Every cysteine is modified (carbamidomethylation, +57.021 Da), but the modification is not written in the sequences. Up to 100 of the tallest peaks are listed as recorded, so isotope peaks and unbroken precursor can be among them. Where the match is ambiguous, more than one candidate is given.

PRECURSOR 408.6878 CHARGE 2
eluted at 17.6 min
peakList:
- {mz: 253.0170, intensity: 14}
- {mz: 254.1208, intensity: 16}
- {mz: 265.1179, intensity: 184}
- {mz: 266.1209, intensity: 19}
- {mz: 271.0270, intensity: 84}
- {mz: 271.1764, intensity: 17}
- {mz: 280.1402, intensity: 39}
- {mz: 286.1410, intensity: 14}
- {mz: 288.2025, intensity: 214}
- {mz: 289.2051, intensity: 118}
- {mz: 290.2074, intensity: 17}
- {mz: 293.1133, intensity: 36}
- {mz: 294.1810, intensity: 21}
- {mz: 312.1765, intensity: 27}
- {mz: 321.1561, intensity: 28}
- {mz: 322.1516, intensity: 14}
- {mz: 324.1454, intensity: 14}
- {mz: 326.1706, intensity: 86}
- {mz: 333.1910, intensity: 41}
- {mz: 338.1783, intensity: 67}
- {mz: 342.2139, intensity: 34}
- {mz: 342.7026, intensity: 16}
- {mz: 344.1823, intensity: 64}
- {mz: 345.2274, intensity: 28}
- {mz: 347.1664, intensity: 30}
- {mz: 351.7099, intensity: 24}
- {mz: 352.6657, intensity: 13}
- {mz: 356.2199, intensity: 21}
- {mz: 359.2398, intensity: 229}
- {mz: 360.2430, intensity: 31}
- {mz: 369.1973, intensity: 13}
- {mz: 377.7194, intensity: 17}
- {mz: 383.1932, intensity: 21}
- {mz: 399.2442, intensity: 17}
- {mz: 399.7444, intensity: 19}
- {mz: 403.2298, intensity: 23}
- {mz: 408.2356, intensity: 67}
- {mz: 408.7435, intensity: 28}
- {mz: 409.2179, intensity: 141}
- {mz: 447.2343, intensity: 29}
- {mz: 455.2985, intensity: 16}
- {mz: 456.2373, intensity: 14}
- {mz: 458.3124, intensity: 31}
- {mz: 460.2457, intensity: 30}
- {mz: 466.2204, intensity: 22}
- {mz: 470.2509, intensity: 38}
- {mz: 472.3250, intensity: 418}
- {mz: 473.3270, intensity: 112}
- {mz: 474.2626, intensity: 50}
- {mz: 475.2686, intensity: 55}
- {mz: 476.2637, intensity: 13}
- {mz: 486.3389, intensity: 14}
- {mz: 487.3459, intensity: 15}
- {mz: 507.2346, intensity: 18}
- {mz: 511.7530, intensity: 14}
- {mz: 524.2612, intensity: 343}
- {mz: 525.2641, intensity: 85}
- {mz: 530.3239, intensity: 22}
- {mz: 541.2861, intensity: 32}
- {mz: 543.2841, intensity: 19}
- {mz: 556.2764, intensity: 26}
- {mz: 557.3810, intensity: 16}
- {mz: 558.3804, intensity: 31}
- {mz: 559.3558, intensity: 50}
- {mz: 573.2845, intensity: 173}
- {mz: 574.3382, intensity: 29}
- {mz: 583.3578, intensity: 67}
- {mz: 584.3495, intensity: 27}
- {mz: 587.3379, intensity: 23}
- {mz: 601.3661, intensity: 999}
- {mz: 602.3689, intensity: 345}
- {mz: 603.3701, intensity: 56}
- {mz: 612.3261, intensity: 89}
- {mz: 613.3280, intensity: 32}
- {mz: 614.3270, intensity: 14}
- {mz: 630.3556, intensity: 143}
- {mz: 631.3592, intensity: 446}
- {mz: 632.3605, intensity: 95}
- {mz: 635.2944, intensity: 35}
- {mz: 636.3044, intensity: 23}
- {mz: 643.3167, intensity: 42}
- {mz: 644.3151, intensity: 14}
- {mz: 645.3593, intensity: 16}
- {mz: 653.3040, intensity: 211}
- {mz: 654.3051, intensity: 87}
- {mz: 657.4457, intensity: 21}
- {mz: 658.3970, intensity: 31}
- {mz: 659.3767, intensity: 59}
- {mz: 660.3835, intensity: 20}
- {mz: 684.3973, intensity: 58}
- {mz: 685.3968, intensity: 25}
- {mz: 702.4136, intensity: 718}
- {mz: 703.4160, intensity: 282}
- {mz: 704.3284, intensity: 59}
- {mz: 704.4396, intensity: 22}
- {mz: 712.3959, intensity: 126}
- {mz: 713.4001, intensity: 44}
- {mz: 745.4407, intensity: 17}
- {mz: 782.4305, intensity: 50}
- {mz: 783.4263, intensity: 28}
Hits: none found
Observed mass: 815.361 Da

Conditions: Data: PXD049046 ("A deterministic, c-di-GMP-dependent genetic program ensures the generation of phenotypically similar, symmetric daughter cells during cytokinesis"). Source species: Myxococcus xanthus. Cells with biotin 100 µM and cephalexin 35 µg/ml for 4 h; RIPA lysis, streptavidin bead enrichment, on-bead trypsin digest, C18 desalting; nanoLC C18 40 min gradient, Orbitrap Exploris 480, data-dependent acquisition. Recorded for this sample: material: cells; treatment: biotin 100 µM and cephalexin 35 µg/ml; time: 4 h; medium: 1% CTT liquid medium; extract: streptavidin enrichment of biotinylated proteins, on-bead tryptic digest. Cleavage enzyme: trypsin. Run on Orbitrap Exploris 480, fragmented with HCD.